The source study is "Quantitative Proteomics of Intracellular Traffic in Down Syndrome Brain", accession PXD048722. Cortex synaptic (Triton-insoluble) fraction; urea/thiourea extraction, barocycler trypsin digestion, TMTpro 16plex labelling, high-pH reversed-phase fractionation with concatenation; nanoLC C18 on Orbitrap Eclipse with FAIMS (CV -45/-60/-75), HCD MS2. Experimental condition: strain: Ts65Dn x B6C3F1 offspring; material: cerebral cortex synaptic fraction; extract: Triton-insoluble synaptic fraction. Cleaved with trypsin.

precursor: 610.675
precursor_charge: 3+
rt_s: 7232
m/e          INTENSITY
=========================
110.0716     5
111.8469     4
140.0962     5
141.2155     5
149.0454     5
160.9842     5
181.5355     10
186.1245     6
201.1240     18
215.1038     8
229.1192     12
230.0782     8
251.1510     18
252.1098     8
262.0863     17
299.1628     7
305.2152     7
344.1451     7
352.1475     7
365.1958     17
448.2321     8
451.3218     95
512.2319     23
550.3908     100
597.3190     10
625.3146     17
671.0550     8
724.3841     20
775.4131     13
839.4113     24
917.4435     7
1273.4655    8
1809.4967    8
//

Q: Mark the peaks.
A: 110.0716 immonium H, 201.1240 internal DL-CO, 215.1038 internal VD, 229.1192 internal DL, 230.0782 internal DN, 251.1510 b2, 252.1098 internal HN, 262.0863 internal NM[Oxidation], 305.2152 tag ion, 344.1451 internal DLD, 365.1958 b3, 448.2321 b4-CH4SO, 451.3218 y1, 512.2319 b4, 550.3908 y2, 597.3190 a5, 625.3146 b5, 724.3841 b6, 775.4131 b7-CH4SO, 839.4113 b7

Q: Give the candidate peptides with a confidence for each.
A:
1. LHNM[Oxidation]IVDLDNVVK[TMTpro] | 99%

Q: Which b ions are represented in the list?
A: b2, b3, b4, b5, b6 and b7.

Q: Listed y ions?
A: y1 and y2.

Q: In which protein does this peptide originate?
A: MICOS complex subunit Mic60 (Immt, Q8CAQ8), residues 330 to 342.

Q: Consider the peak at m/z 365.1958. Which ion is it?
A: m/z 365.1958 is labelled b3, which refers to the first 3 residues (LHN), charge 1+.